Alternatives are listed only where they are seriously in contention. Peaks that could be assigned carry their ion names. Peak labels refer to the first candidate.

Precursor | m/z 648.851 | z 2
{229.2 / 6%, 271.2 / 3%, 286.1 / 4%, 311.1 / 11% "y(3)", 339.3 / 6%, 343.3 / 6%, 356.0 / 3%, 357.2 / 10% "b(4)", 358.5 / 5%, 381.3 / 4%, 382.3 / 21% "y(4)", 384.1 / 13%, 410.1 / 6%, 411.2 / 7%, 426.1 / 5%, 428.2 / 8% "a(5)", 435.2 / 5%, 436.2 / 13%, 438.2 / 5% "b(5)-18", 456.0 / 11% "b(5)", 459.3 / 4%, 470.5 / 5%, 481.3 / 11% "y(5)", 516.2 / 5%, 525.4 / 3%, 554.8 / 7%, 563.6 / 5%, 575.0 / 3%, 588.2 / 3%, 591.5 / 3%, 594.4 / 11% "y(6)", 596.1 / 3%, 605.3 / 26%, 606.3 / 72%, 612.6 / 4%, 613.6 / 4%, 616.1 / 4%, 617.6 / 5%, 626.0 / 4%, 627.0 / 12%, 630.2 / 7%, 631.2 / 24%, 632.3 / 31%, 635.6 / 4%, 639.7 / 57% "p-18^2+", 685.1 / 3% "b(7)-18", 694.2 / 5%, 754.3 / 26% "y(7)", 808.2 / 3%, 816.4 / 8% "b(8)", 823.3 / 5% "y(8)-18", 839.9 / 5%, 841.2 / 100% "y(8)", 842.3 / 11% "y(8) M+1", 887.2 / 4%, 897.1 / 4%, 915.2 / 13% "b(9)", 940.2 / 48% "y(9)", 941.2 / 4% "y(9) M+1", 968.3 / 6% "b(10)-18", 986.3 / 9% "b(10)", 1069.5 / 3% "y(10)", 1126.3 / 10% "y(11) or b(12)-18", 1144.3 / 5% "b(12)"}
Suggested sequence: LGGEVSC(+57.02)LVAGTK(+6.02), probability 99%
Modified residues: carbamidomethylation on C7 and a heavy SILAC label on K13 | Calculated mass: 1295.6851 Da | Matched intensity: 53% | Cleavages seen: 9 of 12 | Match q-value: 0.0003

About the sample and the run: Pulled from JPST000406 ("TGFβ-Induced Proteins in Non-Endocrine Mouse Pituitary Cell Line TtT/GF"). Origin (species): Mus musculus. Sample conditions: strain: TtT/GF; material: cultured cells; silac mix: vehicle (light) and TGFβ (heavy); fraction: fraction 8. The protease here was trypsin. The mass spectrometer used for acquisition was LTQ Orbitrap. MS2 resolution: low (0.5 m/z tolerance).